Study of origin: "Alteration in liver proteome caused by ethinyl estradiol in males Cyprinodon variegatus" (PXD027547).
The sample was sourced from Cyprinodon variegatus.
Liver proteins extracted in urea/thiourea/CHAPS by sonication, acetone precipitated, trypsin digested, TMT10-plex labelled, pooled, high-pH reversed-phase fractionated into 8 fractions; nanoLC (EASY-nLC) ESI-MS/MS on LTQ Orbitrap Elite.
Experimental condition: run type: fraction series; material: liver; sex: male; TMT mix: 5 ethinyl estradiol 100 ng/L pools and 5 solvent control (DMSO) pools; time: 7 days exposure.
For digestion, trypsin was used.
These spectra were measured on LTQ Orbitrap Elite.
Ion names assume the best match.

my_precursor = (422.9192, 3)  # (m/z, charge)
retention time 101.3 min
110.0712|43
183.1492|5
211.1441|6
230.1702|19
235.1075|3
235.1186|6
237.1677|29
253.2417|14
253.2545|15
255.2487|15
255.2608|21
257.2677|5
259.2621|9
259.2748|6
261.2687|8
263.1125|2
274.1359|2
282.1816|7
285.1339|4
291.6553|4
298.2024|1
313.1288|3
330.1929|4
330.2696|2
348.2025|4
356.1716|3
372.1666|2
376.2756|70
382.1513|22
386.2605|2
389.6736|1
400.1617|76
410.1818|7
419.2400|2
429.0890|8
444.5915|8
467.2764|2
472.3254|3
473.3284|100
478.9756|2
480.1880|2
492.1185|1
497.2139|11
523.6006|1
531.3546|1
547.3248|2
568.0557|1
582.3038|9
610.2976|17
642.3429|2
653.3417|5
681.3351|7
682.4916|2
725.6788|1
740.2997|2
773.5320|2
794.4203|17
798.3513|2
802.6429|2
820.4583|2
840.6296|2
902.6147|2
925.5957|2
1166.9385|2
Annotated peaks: 376.2756 = y1+, 473.3284 = y2+, 237.1677 = y2++, 400.1617 = b3+, 497.2139 = b4+, 610.2976 = b5+, 681.3351 = b6+, 794.4203 = b7+, 382.1513 = b3-H2O+, 235.1075 = a2+, 372.1666 = a3+, 582.3038 = a5+, 653.3417 = a6+, 183.1492 = internal PL-CO, 211.1441 = internal PL, 235.1186 = internal HP, 282.1816 = internal PLA, 285.1339 = internal FH, 348.2025 = internal HPL, 419.2400 = internal HPLA, 110.0712 = Imm-H, 230.1702 = whole tag
Proposed sequence: DFHPLAIPK(+229.16) (99%)
Modifications: a TMT 6/10/11-plex tag on K9 | Elemental formula: C58[13C]4H96N13[15N]O14 | Precursor mass error: +1.8 ppm | Explained intensity: 72% | Cleavages seen: 6 of 8 | Observed mass: 1265.736 Da | Residues whose order the peaks leave open: D1-H3